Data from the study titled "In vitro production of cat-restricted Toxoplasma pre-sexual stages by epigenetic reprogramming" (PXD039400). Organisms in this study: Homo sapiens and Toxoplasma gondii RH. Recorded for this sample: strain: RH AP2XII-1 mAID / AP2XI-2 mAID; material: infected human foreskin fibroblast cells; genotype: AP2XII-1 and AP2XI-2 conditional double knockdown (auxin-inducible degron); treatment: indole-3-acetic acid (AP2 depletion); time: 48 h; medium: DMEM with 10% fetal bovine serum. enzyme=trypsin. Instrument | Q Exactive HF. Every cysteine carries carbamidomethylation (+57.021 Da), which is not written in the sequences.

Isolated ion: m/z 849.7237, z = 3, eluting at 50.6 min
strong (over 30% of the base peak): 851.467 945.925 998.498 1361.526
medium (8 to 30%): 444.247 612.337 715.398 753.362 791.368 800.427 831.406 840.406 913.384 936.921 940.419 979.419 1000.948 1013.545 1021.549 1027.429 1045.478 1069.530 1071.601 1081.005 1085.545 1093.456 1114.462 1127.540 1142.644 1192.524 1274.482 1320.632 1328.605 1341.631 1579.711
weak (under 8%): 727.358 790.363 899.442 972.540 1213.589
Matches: {"DLSAAAQPDVSGDKVNSNQGSDDTR": 0.90}
PTMs: none | Elemental formula: C100H163N33O45 | Calculated mass: 2546.1481 Da | Explained intensity: 34% | Bonds covered: 8 of 24 | Protein: Family A protein (TGRH88_065510, A0A7J6JX15) | Protein positions: 424-448 | Protein's organism: Toxoplasma gondii | Precursor neutral mass: 2546.149 Da
Marked peaks:
y18 2+: 945.925
y19-H2O 2+: 1000.948
y10: 1093.456
y11: 1192.524
y15: 1579.711
y18-H2O 2+: 936.921
y9: 979.419
y20 2+: 1045.478
y12: 1320.632
y21 2+: 1081.005
y15 2+: 790.363